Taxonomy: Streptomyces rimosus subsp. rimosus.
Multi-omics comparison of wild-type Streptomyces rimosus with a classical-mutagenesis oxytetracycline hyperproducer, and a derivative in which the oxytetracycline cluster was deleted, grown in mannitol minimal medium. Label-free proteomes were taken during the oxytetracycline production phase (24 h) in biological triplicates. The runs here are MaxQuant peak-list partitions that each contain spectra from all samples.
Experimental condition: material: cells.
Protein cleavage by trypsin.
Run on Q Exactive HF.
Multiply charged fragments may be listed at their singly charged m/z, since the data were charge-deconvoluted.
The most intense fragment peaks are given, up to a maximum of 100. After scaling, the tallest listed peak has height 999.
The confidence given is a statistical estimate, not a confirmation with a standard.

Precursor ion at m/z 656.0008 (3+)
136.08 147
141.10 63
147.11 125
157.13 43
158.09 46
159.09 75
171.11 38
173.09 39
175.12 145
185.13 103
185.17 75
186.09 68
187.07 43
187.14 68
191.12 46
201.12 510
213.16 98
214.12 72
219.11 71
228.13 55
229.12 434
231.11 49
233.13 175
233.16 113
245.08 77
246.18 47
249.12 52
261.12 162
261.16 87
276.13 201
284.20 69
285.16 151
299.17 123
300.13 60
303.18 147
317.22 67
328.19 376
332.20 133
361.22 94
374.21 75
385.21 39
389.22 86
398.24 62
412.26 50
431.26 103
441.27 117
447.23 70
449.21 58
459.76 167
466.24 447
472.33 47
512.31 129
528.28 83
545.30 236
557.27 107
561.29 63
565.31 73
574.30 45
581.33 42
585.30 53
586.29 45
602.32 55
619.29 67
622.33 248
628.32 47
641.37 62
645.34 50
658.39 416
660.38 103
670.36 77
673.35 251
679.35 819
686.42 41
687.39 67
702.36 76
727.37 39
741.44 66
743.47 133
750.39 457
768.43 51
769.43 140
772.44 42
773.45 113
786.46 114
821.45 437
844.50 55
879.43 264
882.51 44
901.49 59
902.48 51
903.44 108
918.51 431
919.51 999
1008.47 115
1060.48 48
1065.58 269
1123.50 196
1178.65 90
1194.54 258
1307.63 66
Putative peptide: DIVLAFLADEEAGGVYGAR - 0.99
Modifications: none | Molecular formula: C88H136N22O29 | Calculated monoisotopic mass: 1964.9844 Da | Precursor mass error: -1.9 ppm | Bond coverage: 16 of 18 | Observed mass: 1964.981 Da
Explained peaks: 679.35 y7; 201.12 a2; 750.39 y8; 466.24 y4; 229.12 b2; 328.19 b3; 879.43 y9; 1194.54 y12; 622.33 y6; 1123.50 y11; 285.16 internal-AGGV; 303.18 y3; 136.08 immonium Y; 175.12 y1; 332.20 internal-LAF; 512.31 b5; 441.27 b4; 1008.47 y10; 565.31 y5; 214.12 internal-GGV; 447.23 internal-FLAD; 284.20 internal-VLA; 186.09 internal-AGG; 1307.63 y13; 641.37 b6-18; 449.21 y4-17; 158.09 y1-17